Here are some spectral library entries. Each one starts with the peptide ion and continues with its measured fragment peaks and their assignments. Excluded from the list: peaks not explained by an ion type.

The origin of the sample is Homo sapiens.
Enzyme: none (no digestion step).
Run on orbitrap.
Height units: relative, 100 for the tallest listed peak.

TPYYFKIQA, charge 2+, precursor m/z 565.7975
120.08,43 "imm(F)"
136.08,100 "imm(Y)"
171.11,45 "a2"
199.11,18 "b2"
201.09,20 "y2-NH3"
218.11,11 "y2"
344.16,6 "b3-H2O"
362.17,9 "b3"
442.27,6 "y4-NH3"
459.29,14 "y4"
525.24,9 "b4"
606.36,21 "y5"
654.29,8 "b5-H2O"
769.43,12 "y6"
932.48,8 "y7"
P(correct): 0.99

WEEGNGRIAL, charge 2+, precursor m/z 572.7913
86.10,49 "imm(L/I)"
102.06,4 "imm(E)"
132.10,8 "y1"
159.09,47 "imm(W)"
203.14,3 "y2"
288.13,11 "a2"
316.13,11 "b2"
529.35,5 "y5"
643.39,4 "y6"
700.41,48 "y7"
811.44,10 "y8-H2O"
829.45,100 "y8"
940.48,10 "y9-H2O"
958.50,51 "y9"
P(correct): 0.99

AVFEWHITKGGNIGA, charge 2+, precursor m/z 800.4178
110.07,67 "imm(H)"
120.08,100 "imm(F)"
143.12,62 "a2"
159.09,52 "imm(W)"
171.11,39 "b2"
285.16,7 "GNI internal"
318.18,22 "b3"
356.19,5 "y4-H2O"
431.23,23 "y5"
437.23,7 "WHI internal"
453.19,8 "EWH internal"
600.26,14 "FEWH internal"
616.34,12 "y7"
633.30,5 "b5"
717.39,25 "y8"
742.37,15 "a6"
770.36,20 "b6"
830.47,18 "y9"
883.45,13 "b7"
967.54,24 "y10"
P(correct): 0.99

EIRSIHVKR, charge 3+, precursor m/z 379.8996
110.07,100 "imm(H)"
112.09,6 "imm(R-NH3)"
158.09,4 "y1-NH3"
175.12,50 "y1"
209.14,5 "HV-CO internal"
215.14,7 "a2"
237.13,5 "HV internal"
270.19,1 "IR internal"
286.19,10 "y2-NH3"
303.21,28 "y2"
361.23,2 "y6-H2O++"
368.71,3 "b6++"
385.26,6 "y3-NH3"
399.23,8 "b3"
402.28,58 "y3"
458.27,6 "a4"
468.26,11 "b4-H2O"
486.27,21 "b4"
504.82,6 "y8++"
539.34,52 "y4"
571.36,33 "a5"
581.34,9 "b5-H2O"
599.35,29 "b5"
708.41,16 "a6"
721.45,2 "y6-H2O"
736.41,7 "b6"
739.46,6 "y6"
878.53,16 "y7-NH3"
895.56,4 "y7"
1008.64,14 "y8"
1137.68,15 "p"
P(correct): 0.99

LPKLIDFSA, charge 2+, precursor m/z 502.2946
120.08,100 "imm(F)"
159.08,8 "y2-H2O"
177.09,35 "y2"
183.15,9 "a2"
306.14,2 "y3-H2O"
311.24,2 "a3"
332.12,2 "DFS-H2O internal"
339.24,16 "b3"
340.72,2 "b6++"
342.20,4 "LID internal"
350.13,4 "DFS internal"
424.33,5 "a4"
452.32,16 "b4"
470.30,4 "KLID internal"
565.41,3 "b5"
567.35,18 "PKLID internal"
680.43,16 "b6"
714.42,22 "PKLIDF internal"
793.45,2 "y7"
827.50,10 "b7"
890.50,3 "y8"
P(correct): 0.99